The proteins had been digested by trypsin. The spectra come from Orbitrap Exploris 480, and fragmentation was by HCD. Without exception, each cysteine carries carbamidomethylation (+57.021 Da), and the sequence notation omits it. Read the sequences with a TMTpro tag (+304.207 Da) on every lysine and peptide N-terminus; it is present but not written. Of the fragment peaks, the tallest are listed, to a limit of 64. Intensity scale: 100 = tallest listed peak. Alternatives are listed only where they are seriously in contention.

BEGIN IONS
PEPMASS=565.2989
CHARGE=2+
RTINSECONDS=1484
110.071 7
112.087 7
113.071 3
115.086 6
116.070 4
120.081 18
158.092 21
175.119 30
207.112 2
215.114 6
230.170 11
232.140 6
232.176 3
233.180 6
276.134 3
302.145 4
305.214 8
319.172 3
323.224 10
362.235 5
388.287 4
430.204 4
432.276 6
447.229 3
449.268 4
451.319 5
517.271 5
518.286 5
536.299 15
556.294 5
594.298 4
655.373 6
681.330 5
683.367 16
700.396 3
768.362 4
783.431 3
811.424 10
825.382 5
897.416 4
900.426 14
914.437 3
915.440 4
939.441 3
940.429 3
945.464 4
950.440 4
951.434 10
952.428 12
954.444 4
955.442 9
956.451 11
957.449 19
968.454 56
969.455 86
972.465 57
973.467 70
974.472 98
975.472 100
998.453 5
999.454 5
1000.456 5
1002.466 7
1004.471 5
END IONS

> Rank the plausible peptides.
{"GSSFQSGR": "very high"}

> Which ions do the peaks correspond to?
y1 +R 175.119
y2 +G 232.140
y3 +S 319.172
y4 +Q 447.229
y5 +F 594.298
y6 +S 681.330
y7 +S 768.362
b1 +G 362.235
b2 +S 449.268
b3 +S 536.299
b4 +F 683.367
b5 +Q 811.424
y1-NH3 158.092
y2-NH3 215.114
y3-NH3 302.145
y4-NH3 430.204
b3-H2O 518.286
a4 655.373
a5 783.431
precursor-H2O 2+ 556.294
Imm-R-NH3 112.087
Imm-F 120.081
tag ion 305.214

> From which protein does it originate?
Exocyst complex component 2 (EXOC2, Q96KP1), residues 430 to 437.